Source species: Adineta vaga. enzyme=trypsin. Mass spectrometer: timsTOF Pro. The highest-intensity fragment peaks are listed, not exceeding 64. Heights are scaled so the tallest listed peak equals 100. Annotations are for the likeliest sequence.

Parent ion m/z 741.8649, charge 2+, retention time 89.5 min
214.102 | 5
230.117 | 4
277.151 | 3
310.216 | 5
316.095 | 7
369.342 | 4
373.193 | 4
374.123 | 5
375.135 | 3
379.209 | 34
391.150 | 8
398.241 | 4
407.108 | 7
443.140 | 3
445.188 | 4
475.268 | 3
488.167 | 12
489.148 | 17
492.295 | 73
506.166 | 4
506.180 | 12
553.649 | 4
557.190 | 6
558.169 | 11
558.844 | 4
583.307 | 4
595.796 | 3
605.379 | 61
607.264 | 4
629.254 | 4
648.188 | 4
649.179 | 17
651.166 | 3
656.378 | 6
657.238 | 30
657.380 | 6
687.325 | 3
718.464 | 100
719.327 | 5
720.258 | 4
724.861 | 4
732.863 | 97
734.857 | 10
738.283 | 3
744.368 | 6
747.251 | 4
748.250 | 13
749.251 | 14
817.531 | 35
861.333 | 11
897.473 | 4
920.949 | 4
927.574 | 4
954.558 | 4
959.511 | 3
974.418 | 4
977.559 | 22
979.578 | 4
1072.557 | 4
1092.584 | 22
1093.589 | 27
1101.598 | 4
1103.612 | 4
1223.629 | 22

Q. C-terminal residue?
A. R, arginine.

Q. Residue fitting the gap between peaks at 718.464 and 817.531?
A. The interval measures 99.067 and matches valine (V), residue mass 99.068.

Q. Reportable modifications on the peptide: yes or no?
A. Yes. Modification list: carbamidomethylation on C5.

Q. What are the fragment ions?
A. {"379.209": "y3 +FGR", "492.295": "y4 +L", "605.379": "y5 +I", "718.464": "y6 +L", "817.531": "y7 +V", "977.559": "y8 +C[+57.0215]", "1092.584": "y9 +D", "1223.629": "y10 +M", "391.150": "b3 +QMM", "506.180": "b4 +D", "475.268": "y4-NH3", "374.123": "b3-NH3", "488.167": "b4-H2O", "489.148": "b4-NH3", "648.188": "b5-H2O", "649.179": "b5-NH3", "747.251": "b6-H2O", "748.250": "b6-NH3", "861.333": "b7-NH3", "974.418": "b8-NH3", "732.863": "p-H2O^2", "373.193": "int(C[+57.0215]VL)", "375.135": "int(DC[+57.0215]V)", "407.108": "int(MDC[+57.0215])", "1093.589": "y9 isotope"}

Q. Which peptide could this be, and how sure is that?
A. QMMDC[+57.0215]VLILFGR
Reliability: 0.99

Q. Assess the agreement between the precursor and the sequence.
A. We calculate m/z 741.8669, so the error is -2.7 ppm.

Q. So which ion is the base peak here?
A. m/z 718.464 is assigned as y6, that is, the last 6 residues (LILFGR), charge 1+.

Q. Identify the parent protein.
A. AAA+ ATPase domain-containing protein (EDS130_LOCUS21941, A0A814RSU4, Adineta ricciae), residues 3448 to 3459 (other genes whose proteins hold it: 11).

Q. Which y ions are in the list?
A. y3, y4, y5, y6, y7, y8, y9 and y10.